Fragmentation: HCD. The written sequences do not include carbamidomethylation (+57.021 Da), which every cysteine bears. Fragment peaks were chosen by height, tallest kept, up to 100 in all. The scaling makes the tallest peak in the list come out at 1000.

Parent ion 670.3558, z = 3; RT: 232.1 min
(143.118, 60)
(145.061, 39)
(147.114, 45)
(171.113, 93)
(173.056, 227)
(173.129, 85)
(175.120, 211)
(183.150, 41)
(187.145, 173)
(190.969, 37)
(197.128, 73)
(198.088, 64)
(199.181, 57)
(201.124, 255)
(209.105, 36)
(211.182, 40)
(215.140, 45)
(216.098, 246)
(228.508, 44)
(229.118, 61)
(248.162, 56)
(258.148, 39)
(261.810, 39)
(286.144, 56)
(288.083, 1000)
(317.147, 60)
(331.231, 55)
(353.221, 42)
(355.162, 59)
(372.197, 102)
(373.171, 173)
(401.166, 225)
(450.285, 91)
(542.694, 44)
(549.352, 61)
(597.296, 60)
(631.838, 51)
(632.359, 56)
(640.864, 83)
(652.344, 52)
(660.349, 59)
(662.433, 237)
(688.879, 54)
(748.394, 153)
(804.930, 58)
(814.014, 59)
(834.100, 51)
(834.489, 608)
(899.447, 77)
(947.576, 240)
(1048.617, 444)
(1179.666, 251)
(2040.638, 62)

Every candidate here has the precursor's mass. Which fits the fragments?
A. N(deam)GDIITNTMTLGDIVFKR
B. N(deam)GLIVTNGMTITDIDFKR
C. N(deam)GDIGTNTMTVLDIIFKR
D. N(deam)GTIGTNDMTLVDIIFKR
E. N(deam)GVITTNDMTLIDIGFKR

Option A. Matched b and y ions stand at 14 for A, 4 for B, 6 for C, 3 for D and 3 for E.

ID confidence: firm, 99%
Peak labels:
internal-LG-CO: 143.12
a2: 145.06
internal-LG: 171.11
b2: 173.06
y1: 175.12
internal-IT-CO: 187.15
internal-IT-H2O: 197.13
internal-TN-H2O: 198.09
internal-DI-CO: 201.12
internal-IT: 215.14
internal-TN: 216.10
internal-DI: 229.12
b3: 288.08
internal-TNT: 317.15
a4: 373.17
b4: 401.17
y3: 450.29
y4: 549.35
b6-H2O: 597.30
y11-H2O 2+: 631.84
y11 2+: 640.86
y5: 662.43
y12-H2O 2+: 688.88
y13 2+: 748.39
y14 2+: 804.93
y7: 834.49
y8: 947.58
y9: 1048.62
y10: 1179.67